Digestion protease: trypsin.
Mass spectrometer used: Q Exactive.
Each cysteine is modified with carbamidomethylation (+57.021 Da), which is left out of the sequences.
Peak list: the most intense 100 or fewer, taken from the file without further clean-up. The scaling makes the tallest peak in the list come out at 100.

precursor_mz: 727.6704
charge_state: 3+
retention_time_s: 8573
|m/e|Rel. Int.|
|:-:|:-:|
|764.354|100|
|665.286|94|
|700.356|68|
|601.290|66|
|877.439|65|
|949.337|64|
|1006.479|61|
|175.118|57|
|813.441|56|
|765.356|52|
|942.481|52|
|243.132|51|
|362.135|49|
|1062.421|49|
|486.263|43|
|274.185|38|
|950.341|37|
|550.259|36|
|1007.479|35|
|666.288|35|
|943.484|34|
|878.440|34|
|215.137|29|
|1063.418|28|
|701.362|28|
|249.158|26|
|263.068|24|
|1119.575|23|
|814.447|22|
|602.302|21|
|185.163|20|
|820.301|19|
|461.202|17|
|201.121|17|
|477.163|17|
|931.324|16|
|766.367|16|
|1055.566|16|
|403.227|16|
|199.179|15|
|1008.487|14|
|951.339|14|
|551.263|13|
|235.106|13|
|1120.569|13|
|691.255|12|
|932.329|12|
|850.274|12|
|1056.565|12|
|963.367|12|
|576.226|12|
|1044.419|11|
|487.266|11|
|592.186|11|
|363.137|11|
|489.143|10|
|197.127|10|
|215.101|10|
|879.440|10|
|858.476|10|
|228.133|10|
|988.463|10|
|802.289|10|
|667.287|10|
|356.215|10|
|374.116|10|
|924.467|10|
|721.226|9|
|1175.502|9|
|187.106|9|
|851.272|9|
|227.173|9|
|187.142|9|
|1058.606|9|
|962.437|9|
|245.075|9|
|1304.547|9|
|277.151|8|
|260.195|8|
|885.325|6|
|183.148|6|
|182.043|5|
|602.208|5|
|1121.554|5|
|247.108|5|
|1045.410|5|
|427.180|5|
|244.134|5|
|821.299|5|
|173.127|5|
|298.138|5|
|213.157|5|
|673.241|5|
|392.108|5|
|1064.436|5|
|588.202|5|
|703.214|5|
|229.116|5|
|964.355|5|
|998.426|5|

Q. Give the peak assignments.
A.
y1+: 175.118
y2+: 274.185
y3+: 403.227
y4+: 550.259
y5+: 665.286
y6+: 764.354
y7+: 877.439
y8+: 1006.479
b2+: 215.101
b3+: 362.135
b4+: 461.202
b5+: 576.226
b6+: 691.255
b7+: 820.301
b8+: 949.337
b9+: 1062.421
b10+: 1175.502
b11+: 1304.547
y4-CH4SO+: 486.263
y5-CH4SO+: 601.290
y6-CH4SO+: 700.356
y7-CH4SO+: 813.441
y8-CH4SO+: 942.481
y8-H2O+: 988.463
y9-CH4SO+: 1055.566
b3-CH4SO+: 298.138
b6-H2O+: 673.241
b7-H2O+: 802.289
b8-H2O+: 931.324
b9-CH4SO+: 998.426
b9-H2O+: 1044.419
a2+: 187.106
int(LV-CO): 185.163
int(LL-CO): 199.179
int(EV-CO): 201.121
int(LV): 213.157
int(EL-CO): 215.137
int(LL): 227.173
int(EV): 229.116
int(EL): 243.132
int(DE): 245.075
int(M[Oxidation]V): 247.108
int(DM[Oxidation]): 263.068
int(ELL): 356.215
int(DEE): 374.116
int(DM[Oxidation]E): 392.108
int(DM[Oxidation]VD): 477.163
int(DDEE): 489.143
int(EL) isotope: 244.134
b3+ isotope: 363.137
y4-CH4SO+ isotope: 487.266
y4+ isotope: 551.263
y5+ isotope: 666.288
y5+ 2nd isotope: 667.287
y6-CH4SO+ isotope: 701.362
y6+ isotope: 765.356
y7-CH4SO+ isotope: 814.447
b7+ isotope: 821.299
y7+ isotope: 878.440
y7+ 2nd isotope: 879.440
b8-H2O+ isotope: 932.329
y8-CH4SO+ isotope: 943.484
b8+ isotope: 950.341
b8+ 2nd isotope: 951.339
y8+ isotope: 1007.479
y8+ 2nd isotope: 1008.487
y9-CH4SO+ isotope: 1056.565
b9+ isotope: 1063.418

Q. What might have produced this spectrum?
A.
1) VDM[Oxidation]VDDEELLELVDM[Oxidation]EVR (99%)

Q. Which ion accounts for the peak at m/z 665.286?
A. The ion y5+ accounts for m/z 665.286: the last 5 residues (DMEVR), charge 1+.

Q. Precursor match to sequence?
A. m/z calculated: 727.6694. Resulting error: +1.3 ppm.

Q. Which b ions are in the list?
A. b2, b3, b4, b5, b6, b7, b8, b9, b10 and b11.